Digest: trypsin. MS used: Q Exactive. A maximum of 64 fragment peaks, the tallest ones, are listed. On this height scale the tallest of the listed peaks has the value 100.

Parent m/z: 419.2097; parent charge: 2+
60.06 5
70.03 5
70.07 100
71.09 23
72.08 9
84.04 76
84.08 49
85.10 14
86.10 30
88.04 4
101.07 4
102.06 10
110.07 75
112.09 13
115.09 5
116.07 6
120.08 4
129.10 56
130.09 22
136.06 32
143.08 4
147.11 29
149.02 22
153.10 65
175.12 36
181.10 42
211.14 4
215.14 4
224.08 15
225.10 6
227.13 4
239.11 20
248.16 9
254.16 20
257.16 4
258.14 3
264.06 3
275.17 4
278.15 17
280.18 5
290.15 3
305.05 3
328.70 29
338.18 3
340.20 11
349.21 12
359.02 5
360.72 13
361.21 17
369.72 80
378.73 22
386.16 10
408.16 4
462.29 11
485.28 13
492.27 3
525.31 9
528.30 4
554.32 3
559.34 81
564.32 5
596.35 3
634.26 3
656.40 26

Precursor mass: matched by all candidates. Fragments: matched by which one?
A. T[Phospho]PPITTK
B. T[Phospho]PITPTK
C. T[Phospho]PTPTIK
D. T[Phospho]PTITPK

Candidate A, T[Phospho]PPITTK. Totals of matched b and y ions: 8 for A, 6 for B, 5 for C and 5 for D.

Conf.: confident
What each peak is: 147.11 [y1], 248.16 [y2], 349.21 [y3], 462.29 [y4], 559.34 [y5], 280.18 [y5++], 656.40 [y6], 328.70 [y6++], 129.10 [y1-H2O], 130.09 [y1-NH3], 181.10 [b2-H3PO4], 278.15 [b3-H3PO4], 70.07 [P immonium], 84.08 [K-NH3 immonium], 86.10 [L/I immonium]